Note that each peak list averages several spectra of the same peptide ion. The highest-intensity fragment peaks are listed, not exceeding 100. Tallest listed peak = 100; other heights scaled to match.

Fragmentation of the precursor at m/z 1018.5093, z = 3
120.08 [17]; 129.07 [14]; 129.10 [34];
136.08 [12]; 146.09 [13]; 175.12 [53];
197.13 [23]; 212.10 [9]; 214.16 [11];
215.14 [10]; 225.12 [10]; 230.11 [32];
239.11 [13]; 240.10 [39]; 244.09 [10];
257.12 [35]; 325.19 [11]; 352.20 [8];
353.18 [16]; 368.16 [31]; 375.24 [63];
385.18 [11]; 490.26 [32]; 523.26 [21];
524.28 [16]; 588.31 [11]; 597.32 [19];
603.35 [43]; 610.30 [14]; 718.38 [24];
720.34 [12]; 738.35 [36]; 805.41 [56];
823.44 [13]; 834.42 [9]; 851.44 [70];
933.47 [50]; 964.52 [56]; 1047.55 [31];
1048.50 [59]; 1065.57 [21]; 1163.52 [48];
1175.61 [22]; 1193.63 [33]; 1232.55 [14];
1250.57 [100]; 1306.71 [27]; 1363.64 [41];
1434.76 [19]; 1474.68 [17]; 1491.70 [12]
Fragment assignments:
y1 175.12
y3 375.24
y4 490.26
y5 603.35
y6 718.38
y7 805.41
y8 933.47
y9 1048.50
y10 1163.52
y12 1363.64
y13 1491.70
b5 523.26
b6 610.30
b7 738.35
b8 851.44
b9 964.52
b10 1065.57
b11 1193.63
b11^2+ 597.32
b12 1306.71
b13 1434.76
y11-H2O 1232.55
y13-NH3 1474.68
b7-H2O 720.34
b8-NH3 834.42
b10-H2O 1047.55
b10-H2O^2+ 524.28
b11-H2O 1175.61
b11-H2O^2+ 588.31
a8 823.44
LT-H2O internal 197.13
TQ-H2O internal 212.10
LT internal 215.14
TQ internal 230.11
N(+0.98)Q internal 244.09
QQ internal 257.12
QQQ internal 385.18
Best candidate: ISNAHSQLLTQLQQQLSDN(+0.98)QSDIDSLR
Estimated confidence: high, 99%
Modified residues: deamidation on N19
Chemical formula: C126H209N39O49
Theoretical neutral mass: 3052.5061 Da
Intensity explained: 77%
Taxon: Escherichia coli

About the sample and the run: organism=Escherichia coli. Fragmentation = HCD.